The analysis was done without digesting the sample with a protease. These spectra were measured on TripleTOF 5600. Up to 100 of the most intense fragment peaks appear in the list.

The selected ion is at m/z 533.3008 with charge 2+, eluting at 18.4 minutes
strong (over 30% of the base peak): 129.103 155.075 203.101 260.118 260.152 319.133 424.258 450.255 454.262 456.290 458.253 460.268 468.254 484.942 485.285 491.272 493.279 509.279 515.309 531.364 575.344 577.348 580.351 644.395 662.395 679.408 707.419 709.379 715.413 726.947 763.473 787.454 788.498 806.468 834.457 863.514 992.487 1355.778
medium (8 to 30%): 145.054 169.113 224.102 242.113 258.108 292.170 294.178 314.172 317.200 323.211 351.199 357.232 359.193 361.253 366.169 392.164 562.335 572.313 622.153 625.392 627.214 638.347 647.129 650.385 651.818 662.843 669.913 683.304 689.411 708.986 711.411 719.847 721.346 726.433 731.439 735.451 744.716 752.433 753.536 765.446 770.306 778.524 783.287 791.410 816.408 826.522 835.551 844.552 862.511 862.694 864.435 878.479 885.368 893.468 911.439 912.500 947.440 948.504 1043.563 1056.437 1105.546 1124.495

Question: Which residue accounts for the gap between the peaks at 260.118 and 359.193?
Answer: The gap amounts to 99.075; the matching residue is valine (V) at residue mass 99.068.

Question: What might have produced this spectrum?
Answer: GPPVASVVVGPS, probability 0.99

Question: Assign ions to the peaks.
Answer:
- y2, 203.101
- y3-H2O, 242.113
- y3, 260.118
- internal PPV, 294.178
- a4, 323.211
- b4, 351.199
- y4, 359.193
- internal PVASV, 454.262
- y5, 458.253
- b6-H2O, 491.272
- b6, 509.279
- a8, 679.408
- b8-H2O, 689.411
- b8, 707.419
- y8, 715.413
- b9-H2O, 788.498
- b9, 806.468
- b10, 863.514

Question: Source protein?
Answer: Alpha-2-HS-glycoprotein (AHSG, P12763, Bos taurus), residues 285 to 296.

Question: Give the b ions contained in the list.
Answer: b4, b6, b8, b9 and b10.

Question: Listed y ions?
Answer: y2, y3, y4, y5 and y8.